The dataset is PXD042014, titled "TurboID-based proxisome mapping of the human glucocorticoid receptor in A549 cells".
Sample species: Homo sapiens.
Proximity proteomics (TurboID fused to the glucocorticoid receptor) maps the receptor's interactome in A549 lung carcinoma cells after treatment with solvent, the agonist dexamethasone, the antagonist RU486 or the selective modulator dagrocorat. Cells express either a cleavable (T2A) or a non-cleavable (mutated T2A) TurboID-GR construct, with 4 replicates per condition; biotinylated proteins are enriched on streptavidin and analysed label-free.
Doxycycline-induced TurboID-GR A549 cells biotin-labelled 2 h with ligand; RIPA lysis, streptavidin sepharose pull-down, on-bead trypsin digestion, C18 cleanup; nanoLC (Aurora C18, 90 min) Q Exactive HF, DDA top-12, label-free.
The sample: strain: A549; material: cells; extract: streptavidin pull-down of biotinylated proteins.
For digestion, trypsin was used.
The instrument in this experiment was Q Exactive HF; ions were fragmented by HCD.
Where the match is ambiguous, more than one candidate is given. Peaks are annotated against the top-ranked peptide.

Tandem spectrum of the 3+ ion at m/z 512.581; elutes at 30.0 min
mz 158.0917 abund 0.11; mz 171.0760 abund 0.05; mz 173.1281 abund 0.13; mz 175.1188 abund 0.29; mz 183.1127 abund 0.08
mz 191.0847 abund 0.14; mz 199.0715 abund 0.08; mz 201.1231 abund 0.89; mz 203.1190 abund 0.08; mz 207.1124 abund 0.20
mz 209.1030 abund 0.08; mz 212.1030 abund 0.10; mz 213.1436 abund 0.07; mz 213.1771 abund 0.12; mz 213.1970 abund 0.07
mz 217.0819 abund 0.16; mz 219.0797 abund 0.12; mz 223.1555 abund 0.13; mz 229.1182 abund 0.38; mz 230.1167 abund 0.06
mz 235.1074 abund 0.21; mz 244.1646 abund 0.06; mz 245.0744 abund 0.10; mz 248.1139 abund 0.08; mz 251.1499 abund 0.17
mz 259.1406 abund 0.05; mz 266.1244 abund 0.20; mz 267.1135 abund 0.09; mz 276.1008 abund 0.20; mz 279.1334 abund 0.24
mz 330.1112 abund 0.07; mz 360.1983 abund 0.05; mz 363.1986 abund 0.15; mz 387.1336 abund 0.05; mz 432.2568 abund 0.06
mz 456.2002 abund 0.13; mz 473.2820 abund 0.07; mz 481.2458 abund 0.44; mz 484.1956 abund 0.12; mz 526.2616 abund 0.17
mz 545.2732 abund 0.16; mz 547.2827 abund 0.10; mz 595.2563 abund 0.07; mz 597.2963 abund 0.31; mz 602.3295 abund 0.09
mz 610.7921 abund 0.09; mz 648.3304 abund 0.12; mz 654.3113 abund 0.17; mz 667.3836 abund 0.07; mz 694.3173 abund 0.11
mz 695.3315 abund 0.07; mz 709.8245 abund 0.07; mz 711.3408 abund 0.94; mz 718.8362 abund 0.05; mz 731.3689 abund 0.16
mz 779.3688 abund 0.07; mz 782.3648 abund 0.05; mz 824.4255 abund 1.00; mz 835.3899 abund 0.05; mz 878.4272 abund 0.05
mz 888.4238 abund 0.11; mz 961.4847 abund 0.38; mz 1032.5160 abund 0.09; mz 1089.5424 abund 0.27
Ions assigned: 175.1188 [y1], 363.1986 [y3], 526.2616 [y4], 597.2963 [y5], 711.3408 [y6], 824.4255 [y7], 961.4847 [y8], 481.2458 [y8++], 1032.5160 [y9], 1089.5424 [y10], 545.2732 [y10++], 610.7921 [y11++], 654.3113 [y12++], 718.8362 [y13++], 229.1182 [b2], 158.0917 [y1-NH3], 259.1406 [y2-NH3], 694.3173 [y6-NH3], 709.8245 [y13-H2O++], 201.1231 [a2], 191.0847 [internal-SM-CO], 199.0715 [internal-ES-H2O], 207.1124 [internal-AY-CO], 209.1030 [internal-AH], 217.0819 [internal-ES], 219.0797 [internal-SM], 223.1555 [internal-HL-CO], 235.1074 [internal-AY], 251.1499 [internal-HL], 266.1244 [internal-GAH], 276.1008 [internal-SMG]
Best candidate: VESMGAHLNAYSTR [99%]
PTMs: none
Intensity explained: 73%
Backbone bonds with an ion: 12 of 13
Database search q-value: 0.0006
Neutral mass: 1534.721 Da
Specificity: one end was not made by the enzyme